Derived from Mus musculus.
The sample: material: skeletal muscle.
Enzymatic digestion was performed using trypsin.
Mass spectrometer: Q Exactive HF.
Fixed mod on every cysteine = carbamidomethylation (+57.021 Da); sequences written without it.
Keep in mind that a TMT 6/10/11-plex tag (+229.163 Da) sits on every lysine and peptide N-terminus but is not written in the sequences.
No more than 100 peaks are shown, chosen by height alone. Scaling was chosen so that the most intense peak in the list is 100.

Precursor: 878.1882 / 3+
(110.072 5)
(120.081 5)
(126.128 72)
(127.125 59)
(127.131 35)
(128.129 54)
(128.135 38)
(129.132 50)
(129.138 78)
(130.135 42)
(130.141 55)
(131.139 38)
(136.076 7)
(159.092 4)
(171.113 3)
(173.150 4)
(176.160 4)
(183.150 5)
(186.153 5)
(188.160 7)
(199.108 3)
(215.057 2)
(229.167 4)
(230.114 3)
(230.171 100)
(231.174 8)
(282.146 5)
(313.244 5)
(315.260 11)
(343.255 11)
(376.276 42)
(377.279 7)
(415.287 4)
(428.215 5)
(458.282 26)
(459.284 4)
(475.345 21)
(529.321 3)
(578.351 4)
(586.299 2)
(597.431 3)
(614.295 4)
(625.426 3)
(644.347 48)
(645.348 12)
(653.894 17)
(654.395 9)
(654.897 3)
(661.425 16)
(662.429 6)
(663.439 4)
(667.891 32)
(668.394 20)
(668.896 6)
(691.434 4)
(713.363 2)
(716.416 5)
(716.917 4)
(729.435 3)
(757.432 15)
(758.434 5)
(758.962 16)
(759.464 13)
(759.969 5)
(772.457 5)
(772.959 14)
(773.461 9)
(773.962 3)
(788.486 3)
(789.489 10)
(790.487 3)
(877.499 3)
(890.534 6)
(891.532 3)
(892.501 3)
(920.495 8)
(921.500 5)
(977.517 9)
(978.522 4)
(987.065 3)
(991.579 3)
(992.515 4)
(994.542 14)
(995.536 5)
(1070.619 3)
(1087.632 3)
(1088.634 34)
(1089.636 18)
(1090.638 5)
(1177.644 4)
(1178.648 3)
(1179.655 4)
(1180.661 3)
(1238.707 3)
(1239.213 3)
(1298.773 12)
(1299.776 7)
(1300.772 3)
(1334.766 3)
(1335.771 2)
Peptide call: IDADIYGKPIPTTQWVK [near certain]
Theoretical neutral mass: 2631.5245 Da; Mass error: +7.0 ppm; From protein: Titin (Ttn, A2ASS6); Protein positions: 24352-24368; Protein's organism: Mus musculus; Observed mass: 2631.543 Da
Ion assignments:
126.128 tag reporter
127.125 tag reporter
127.131 tag reporter
128.129 tag reporter
128.135 tag reporter
129.132 tag reporter
129.138 tag reporter
130.135 tag reporter
130.141 tag reporter
131.139 tag reporter
136.076 immonium Y
159.092 immonium W
171.113 int(PT-CO)
199.108 int(PT)
230.114 int(TQ)
230.171 tag ion
231.174 tag ion M+1
315.260 a1+
343.255 b1+
376.276 y1+
377.279 y1+ M+1
415.287 int(GK)
428.215 int(PTTQ)
458.282 b2+
459.284 b2+ M+1
475.345 y2+
529.321 b3+
578.351 int(YGK)
614.295 int(PTTQW)
625.426 int(GKPI)
644.347 b4+
645.348 b4+ M+1
661.425 y3+
662.429 y3+ M+1
667.891 b8++
668.394 b8++ M+1
668.896 b8++ M+2
691.434 int(IYGK)
713.363 int(PTTQWV)
716.416 b9++
716.917 b9++ M+1
729.435 a5+
757.432 b5+
758.434 b5+ M+1
772.457 y4-NH3+
772.959 b10++
773.461 b10++ M+1
773.962 b10++ M+2
789.489 y4+
790.487 y4+ M+1
890.534 y5+
891.532 y5+ M+1
892.501 a6+
920.495 b6+
921.500 b6+ M+1
977.517 b7+
978.522 b7+ M+1
991.579 y6+
1070.619 y7-H2O+
1088.634 y7+
1089.636 y7+ M+1
1090.638 y7+ M+2
1298.773 y9+
1299.776 y9+ M+1
1300.772 y9+ M+2
1334.766 b8+
1335.771 b8+ M+1